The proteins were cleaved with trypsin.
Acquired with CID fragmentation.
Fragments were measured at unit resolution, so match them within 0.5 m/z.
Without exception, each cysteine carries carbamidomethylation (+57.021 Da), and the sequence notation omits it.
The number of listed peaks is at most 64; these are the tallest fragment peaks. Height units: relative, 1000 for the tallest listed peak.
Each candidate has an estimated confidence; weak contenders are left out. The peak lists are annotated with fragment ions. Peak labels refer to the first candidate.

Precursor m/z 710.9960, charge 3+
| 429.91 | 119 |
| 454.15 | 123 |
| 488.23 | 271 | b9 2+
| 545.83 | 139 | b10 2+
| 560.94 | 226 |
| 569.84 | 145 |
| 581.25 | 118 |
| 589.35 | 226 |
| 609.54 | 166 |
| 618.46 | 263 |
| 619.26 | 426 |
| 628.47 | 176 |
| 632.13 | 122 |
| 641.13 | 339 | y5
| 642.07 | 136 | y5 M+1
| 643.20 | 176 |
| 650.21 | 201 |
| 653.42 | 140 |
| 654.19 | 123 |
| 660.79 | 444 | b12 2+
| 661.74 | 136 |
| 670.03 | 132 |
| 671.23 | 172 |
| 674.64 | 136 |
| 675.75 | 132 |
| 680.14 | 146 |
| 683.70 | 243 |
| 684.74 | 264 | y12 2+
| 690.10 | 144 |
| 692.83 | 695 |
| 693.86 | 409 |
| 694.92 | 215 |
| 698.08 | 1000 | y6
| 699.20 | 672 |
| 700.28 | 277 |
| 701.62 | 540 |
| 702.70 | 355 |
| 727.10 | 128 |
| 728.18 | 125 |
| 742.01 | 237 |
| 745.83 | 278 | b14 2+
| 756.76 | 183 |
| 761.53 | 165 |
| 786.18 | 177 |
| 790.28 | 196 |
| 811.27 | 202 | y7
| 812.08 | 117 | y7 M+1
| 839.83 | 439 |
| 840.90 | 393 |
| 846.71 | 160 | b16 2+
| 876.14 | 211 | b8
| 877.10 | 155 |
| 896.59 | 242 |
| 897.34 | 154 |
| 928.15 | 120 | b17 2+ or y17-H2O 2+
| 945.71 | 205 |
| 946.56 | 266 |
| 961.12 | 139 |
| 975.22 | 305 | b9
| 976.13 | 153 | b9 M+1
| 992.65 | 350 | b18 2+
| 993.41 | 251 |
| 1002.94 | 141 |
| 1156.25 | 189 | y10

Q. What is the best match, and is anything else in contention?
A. KEFGVDSLVDDDLGSDYEK
Probability correct: 99%

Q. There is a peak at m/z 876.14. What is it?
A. It is b8 at m/z 876.14: the first 8 residues (KEFGVDSL), charge 1+.

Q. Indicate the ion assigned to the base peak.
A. m/z 698.08 represents y6, namely the last 6 residues (GSDYEK), charge 1+.

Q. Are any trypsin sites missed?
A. missed=1; after K1.

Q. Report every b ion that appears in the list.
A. b8, b9, b10, b12, b14, b16 and b18.